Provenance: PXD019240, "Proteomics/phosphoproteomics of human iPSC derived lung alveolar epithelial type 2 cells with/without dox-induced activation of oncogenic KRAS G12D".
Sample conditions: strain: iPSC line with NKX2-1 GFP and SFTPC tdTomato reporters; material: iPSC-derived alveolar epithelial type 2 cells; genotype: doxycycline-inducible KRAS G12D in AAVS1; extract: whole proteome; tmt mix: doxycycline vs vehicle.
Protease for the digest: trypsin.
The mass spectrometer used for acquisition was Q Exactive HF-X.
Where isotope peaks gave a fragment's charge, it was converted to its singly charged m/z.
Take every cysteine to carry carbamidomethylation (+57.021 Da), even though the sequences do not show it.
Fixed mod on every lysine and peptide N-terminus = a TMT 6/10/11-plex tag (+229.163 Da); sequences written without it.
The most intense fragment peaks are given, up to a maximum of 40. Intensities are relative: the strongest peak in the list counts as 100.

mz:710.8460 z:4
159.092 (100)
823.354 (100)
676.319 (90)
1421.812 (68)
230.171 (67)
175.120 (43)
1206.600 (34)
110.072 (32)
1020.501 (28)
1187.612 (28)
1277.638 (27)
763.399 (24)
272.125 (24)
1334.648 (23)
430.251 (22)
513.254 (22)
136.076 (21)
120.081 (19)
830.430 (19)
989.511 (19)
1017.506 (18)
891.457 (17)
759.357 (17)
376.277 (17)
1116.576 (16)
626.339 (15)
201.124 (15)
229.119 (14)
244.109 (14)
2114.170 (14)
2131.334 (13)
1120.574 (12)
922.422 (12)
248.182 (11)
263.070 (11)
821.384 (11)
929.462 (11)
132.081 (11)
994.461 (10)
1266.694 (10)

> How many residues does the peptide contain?
Number of residues: 23.

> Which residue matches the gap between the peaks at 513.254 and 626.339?
Spacing 113.085 -> leucine or isoleucine (L/I), residue mass 113.084.

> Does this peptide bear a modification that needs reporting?
Yes, as follows: oxidation on M5.

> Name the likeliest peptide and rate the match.
AEMDM[Oxidation]VAWGVDLASVEQHINSHR (98%)

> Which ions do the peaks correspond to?
imm(H) = 110.072, imm(W) = 159.092, y1 = 175.120, DL-28 internal = 201.124, DL internal = 229.119, cleaved tag = 230.171, WG internal = 244.109, DM[Oxidation] internal = 263.070, GVD internal = 272.125, b2 = 430.251, y4 = 513.254, y5 = 626.339, b4 = 676.319, b5-64 = 759.357, y6 = 763.399, b5 = 823.354, y7 = 891.457, b6 = 922.422, b7-64 = 929.462, y8 = 1020.501, y10 = 1206.600, y11 = 1277.638

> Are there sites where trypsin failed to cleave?
None present.

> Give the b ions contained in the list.
b2, b4, b5 and b6.